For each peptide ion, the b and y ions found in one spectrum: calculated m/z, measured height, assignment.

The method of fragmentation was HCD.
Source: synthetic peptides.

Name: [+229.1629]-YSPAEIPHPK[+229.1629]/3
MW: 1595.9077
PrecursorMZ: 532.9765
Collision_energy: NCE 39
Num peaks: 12
237.168 20 y2++
305.697 60 y3++
354.224 40 y4++
376.276 110 y1
393.234 60 b1
473.328 999 y2
480.266 130 b2
610.387 40 y3
648.355 120 b4
707.440 70 y4
777.398 440 b5
890.482 120 b6

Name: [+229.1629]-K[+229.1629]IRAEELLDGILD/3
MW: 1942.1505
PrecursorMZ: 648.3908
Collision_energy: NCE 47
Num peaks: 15
134.045 50 y1
247.129 240 y2
294.218 50 b1++
428.810 100 b3++
464.329 40 b4++
528.850 260 b5++
587.428 110 b1
593.371 999 b6++
649.913 290 b7++
706.456 100 b8++
763.969 679 b9++
792.480 190 b10++
1185.736 60 b6
1298.820 50 b7
1526.931 50 b9

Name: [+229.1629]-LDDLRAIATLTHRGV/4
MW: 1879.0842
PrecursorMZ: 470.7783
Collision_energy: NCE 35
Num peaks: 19
234.638 170 y4++
285.161 250 y5++
331.209 130 y3
341.703 50 y6++
343.254 80 b1
392.227 50 y7++
421.750 110 b5++
436.602 130 y12+++
457.269 160 b6++
458.281 160 b2
468.268 619 y4
513.811 290 b7++
549.329 649 b8++
569.315 999 y5
573.308 949 b3
599.853 699 b9++
656.395 160 b10++
682.399 190 y6
783.447 40 y7

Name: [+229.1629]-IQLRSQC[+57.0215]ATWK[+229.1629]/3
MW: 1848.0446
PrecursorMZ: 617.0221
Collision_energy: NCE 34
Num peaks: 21
281.681 50 y2++
332.205 60 y3++
343.254 420 b1
370.753 410 b4++
376.276 989 y1
414.269 110 b5++
471.313 380 b2
478.298 190 b6++
558.313 260 b7++
562.355 999 y2
584.397 200 b3
593.832 270 b8++
633.335 110 y8++
644.356 320 b9++
663.403 839 y3
689.877 180 y9++
734.440 450 y4
737.395 180 b10++
753.906 609 y10++
894.471 210 y5
1109.561 100 y7

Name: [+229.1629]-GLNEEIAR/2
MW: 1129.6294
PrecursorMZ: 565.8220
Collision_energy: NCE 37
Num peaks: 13
175.119 799 y1
246.156 100 y2
287.192 100 b1
359.240 300 y3
400.276 150 b2
488.283 250 y4
514.319 200 b3
643.361 450 b4
731.368 100 y6
772.404 999 b5
844.452 50 y7
885.488 300 b6
956.525 250 b7

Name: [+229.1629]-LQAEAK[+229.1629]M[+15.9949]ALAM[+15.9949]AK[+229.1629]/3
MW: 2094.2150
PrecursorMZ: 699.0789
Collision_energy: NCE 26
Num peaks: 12
343.254 55 b1
376.276 28 y1
447.313 28 y2
550.347 55 b6++
594.348 28 y3
623.865 28 b7++
659.384 55 b8++
665.385 55 y4
677.404 999 y8++
712.922 55 y9++
715.926 111 b9++
751.444 55 b10++

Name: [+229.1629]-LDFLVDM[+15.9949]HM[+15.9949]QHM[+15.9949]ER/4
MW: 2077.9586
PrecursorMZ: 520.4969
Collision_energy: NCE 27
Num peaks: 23
175.119 30 y1
304.162 20 y2
334.141 10 y7+++
343.254 20 b1
383.153 80 y8+++
421.495 60 y9+++
432.179 20 y6++
451.197 40 y3
454.518 150 y10+++
458.281 420 b2
492.213 40 y11+++
500.708 120 y7++
574.226 120 y8++
588.256 30 y4
605.350 999 b3
631.739 420 y9++
681.273 330 y10++
716.314 20 y5
718.434 440 b4
737.815 20 y11++
817.502 20 b5
863.350 10 y6
932.529 20 b6

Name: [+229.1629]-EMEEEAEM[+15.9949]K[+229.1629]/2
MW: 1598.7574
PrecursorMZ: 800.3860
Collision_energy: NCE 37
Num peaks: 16
359.213 999 b1
376.276 579 y1
490.253 450 b2
523.311 120 y2
619.296 679 b3
652.354 50 y3
723.391 90 y4
748.339 669 b4
852.433 60 y5
877.381 879 b5
948.418 699 b6
981.476 50 y6
1077.461 839 b7
1110.519 40 y7
1224.496 50 b8
1241.559 60 y8

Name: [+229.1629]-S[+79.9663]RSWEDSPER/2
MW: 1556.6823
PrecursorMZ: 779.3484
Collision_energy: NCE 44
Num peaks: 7
175.119 779 y1
401.214 130 y3
488.246 999 y4
603.273 80 y5
732.316 50 y6
918.395 70 y7
1005.427 120 y8

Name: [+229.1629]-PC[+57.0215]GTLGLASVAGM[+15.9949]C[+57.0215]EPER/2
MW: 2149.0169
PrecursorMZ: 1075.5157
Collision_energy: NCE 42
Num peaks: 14
175.119 959 y1
401.214 999 y3
487.254 270 b2
530.257 310 y4
544.275 260 b3
645.323 509 b4
690.288 220 y5
758.407 350 b5
815.428 799 b6
928.512 460 b7
999.549 310 b8
1086.582 240 b9
1185.650 70 b10
1313.708 60 b12